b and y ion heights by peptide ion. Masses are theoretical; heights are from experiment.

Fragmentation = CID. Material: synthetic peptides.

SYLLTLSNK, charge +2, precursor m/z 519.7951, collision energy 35
147.113/1 "y1"
231.140/1 "y4^2+"
251.103/369 "b2"
261.156/54 "y2"
281.663/1 "y5^2+"
338.205/1 "y6^2+"
348.188/212 "y3"
364.187/433 "b3"
394.747/85 "y7^2+"
461.272/188 "y4"
476.279/37 "y8^2+"
477.271/341 "b4"
562.320/601 "y5"
578.318/118 "b5"
675.404/713 "y6"
691.403/137 "b6"
778.435/45 "b7"
788.488/1000 "y7"
892.477/10 "b8"
951.551/2 "y8"

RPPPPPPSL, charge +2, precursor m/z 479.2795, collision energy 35
219.134/36 "y2"
224.637/22 "b4^2+"
254.161/1000 "b2"
273.163/73 "b5^2+"
316.187/29 "y3"
321.690/116 "b6^2+"
351.214/22 "b3"
370.216/172 "b7^2+"
413.239/244 "y4"
413.732/244 "b8^2+"
448.267/53 "b4"
510.292/61 "y5"
545.319/47 "b5"
607.345/20 "y6"
642.372/21 "b6"
704.398/811 "y7"
739.425/12 "b7"
801.451/5 "y8"
826.457/58 "b8"

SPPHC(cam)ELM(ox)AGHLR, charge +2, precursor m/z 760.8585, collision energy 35
282.145/26 "b3"
288.203/27 "y2"
407.224/4 "y7^2+"
411.184/25 "b7^2+"
419.204/65 "b4"
425.262/40 "y3"
471.745/23 "y8^2+"
482.283/105 "y4"
484.702/55 "b8^2+"
520.220/7 "b9^2+"
553.320/104 "y5"
579.234/51 "b5"
617.261/20 "b11^2+"
620.290/94 "y10^2+"
668.816/1000 "y11^2+"
700.356/108 "y6"
708.277/128 "b6"
717.342/386 "y12^2+"
813.440/75 "y7"
821.361/53 "b7"
942.483/99 "y8"
968.396/43 "b8"
1039.434/54 "b9"
1096.455/28 "b10"
1102.513/220 "y9"
1233.514/22 "b11"
1239.572/210 "y10"
1336.625/225 "y11"
1346.598/73 "b12"